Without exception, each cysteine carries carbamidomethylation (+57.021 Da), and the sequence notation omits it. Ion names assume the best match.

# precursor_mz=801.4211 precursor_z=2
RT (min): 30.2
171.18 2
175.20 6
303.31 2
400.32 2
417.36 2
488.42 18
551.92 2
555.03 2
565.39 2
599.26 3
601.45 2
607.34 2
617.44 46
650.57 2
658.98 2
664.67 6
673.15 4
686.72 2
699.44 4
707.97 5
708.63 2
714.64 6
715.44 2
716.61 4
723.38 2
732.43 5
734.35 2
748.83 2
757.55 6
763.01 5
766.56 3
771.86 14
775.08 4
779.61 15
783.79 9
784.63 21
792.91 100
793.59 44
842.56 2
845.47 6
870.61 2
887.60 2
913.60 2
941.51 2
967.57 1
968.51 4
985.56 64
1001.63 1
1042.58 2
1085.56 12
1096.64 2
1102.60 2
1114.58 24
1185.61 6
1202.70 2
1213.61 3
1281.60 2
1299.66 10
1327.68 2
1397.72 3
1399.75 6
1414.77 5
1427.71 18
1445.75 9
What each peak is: 175.20 [y1], 400.32 [y3-NH3], 488.42 [y4], 599.26 [y5-H2O], 617.44 [y5], 673.15 [y11++], 716.61 [y12++], 732.43 [y6], 757.55 [b7], 792.91 [precursor-H2O++], 845.47 [y7], 870.61 [b8], 968.51 [b9-NH3], 985.56 [b9], 1085.56 [y9-NH3], 1114.58 [b10], 1185.61 [b11], 1213.61 [y10-NH3], 1299.66 [b12], 1399.75 [a13], 1414.77 [y12-NH3], 1427.71 [b13]
Candidates:
  AVSNKTRIDEANQR (prob. 0.99)
Mods: none | Elemental formula: C64H112N24O24 | Share of listed intensity explained: 64% | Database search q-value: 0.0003 | Precursor neutral mass: 1600.828 Da

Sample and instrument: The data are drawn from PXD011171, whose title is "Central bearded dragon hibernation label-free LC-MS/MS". Organism(s): Pogona vitticeps. Digestion of the proteins employed trypsin. What were the spectra measured on? Orbitrap Fusion Lumos. The fragment scans are low resolution (about ±0.5 m/z).